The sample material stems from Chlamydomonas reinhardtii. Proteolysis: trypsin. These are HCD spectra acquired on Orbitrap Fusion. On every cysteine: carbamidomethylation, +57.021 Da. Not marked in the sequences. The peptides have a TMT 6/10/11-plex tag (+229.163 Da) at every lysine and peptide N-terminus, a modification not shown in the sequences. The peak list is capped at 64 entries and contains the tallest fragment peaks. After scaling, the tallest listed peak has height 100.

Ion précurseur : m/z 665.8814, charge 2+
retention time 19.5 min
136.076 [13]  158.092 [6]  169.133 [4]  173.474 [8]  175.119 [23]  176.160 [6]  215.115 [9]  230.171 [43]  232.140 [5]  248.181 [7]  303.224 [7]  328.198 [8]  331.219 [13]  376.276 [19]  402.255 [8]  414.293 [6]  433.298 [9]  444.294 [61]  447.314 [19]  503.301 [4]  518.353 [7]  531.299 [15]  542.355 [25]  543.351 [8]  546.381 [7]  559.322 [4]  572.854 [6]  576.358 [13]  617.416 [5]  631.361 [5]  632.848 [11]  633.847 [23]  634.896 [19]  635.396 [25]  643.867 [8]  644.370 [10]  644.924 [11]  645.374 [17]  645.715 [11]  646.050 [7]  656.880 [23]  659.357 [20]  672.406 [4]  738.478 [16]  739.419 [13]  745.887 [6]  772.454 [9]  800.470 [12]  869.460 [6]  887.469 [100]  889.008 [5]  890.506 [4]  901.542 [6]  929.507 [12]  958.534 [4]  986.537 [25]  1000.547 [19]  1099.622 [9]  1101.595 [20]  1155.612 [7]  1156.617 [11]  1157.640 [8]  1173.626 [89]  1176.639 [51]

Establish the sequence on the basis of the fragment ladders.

The precursor has m/z 665.8814 and charge 2+, which gives a neutral mass of 1329.748 Da.

y series (read from the C-terminus; start 19.018, water plus a proton):
y1 175.119: +156.101 = R
y2 232.140: +57.021 = G
y4 444.294: +212.154 = a gap (could be L/I + V, in either order)
y5 559.322: +115.028 = D
y6 672.406: +113.084 = L/I
y7 800.470: +128.064 = Q
y8 929.507: +129.037 = E
y9 1000.547: +71.040 = A
Gap between the last y ion and the whole peptide (MH+): 330.21 = T with the terminal +229.16

From a start of one proton (1.007), the b ions read from the N-terminal end:
b1 331.219: +330.212 = T with the terminal +229.16
b2 402.255: +71.036 = A
b3 531.299: +129.044 = E
b4 659.357: +128.058 = Q
b6 887.469: +228.112 = a gap (could be D + L/I, or E + V, or M + P, in either order)
b7 986.537: +99.068 = V
b8 1099.622: +113.085 = L/I
Last b ion to whole peptide (MH+, less water): 213.12 = a gap (could be G + R, or N + V, in either order)

The peptide assignment is TAEQLDVLGR, for which the calculated mass is 1329.746 Da. Caveat: nothing in these steps tells L from I.

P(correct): 99%
Marked peaks: 158.092 (y1-NH3), 175.119 (y1), 215.115 (y2-NH3), 230.171 (whole tag), 232.140 (y2), 303.224 (a1), 328.198 (y3-NH3), 331.219 (b1), 402.255 (b2), 444.294 (y4), 503.301 (a3), 531.299 (b3), 559.322 (y5), 631.361 (a4), 656.880 (precursor-H2O^2+), 659.357 (b4), 672.406 (y6), 800.470 (y7), 869.460 (b6-H2O), 887.469 (b6), 929.507 (y8), 986.537 (b7), 1000.547 (y9), 1099.622 (b8)